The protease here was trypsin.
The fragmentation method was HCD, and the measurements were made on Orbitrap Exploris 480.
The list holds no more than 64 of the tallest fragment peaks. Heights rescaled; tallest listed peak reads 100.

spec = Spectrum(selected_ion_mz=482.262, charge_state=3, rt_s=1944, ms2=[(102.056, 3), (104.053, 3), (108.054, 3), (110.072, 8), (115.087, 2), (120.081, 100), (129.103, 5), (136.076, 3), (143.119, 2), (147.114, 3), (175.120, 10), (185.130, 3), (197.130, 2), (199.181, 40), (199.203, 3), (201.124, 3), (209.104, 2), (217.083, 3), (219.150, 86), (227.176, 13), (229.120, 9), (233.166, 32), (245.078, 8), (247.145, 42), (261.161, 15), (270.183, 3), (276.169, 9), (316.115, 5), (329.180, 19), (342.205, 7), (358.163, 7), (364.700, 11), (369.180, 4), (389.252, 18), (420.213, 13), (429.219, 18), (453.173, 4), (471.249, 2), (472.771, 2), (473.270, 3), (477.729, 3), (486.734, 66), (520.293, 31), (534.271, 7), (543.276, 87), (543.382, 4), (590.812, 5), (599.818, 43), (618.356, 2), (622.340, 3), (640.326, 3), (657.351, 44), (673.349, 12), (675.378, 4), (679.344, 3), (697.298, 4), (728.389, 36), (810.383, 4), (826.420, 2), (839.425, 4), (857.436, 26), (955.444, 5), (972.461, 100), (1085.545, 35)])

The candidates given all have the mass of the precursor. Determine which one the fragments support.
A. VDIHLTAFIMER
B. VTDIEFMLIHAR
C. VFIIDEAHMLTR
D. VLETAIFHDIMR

Answer C: VFIIDEAHMLTR. b and y ion matches: 2 for A, 3 for B, 17 for C and 4 for D.

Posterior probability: 99%
Fragment ions: imm(F) at 120.081, y8 at 972.461, y9++ at 543.276, a2 at 219.150, y8++ at 486.734, y5 at 657.351, y10++ at 599.818, b2 at 247.145, internal II-CO at 199.181, y6 at 728.389, y9 at 1085.545, internal FI-CO at 233.166, y4 at 520.293, y7 at 857.436, y5++ at 329.180, y7++ at 429.219, y3 at 389.252, internal FI at 261.161, internal II at 227.176, y7-H2O++ at 420.213, y11++ at 673.349, y6++ at 364.700, y1 at 175.120, y2 at 276.169, internal ID at 229.120, internal DE at 245.078, imm(H) at 110.072, internal IDE at 358.163, y9-H2O++ at 534.271, internal IID at 342.205, y10-H2O++ at 590.812, internal DEA at 316.115, y7-H2O at 839.425, internal DEAH at 453.173, internal ID-CO at 201.124, internal DE-CO at 217.083, y8-H2O++ at 477.729, imm(E) at 102.056, y5-NH3 at 640.326, imm(M) at 104.053, internal IIDE at 471.249, internal AH at 209.104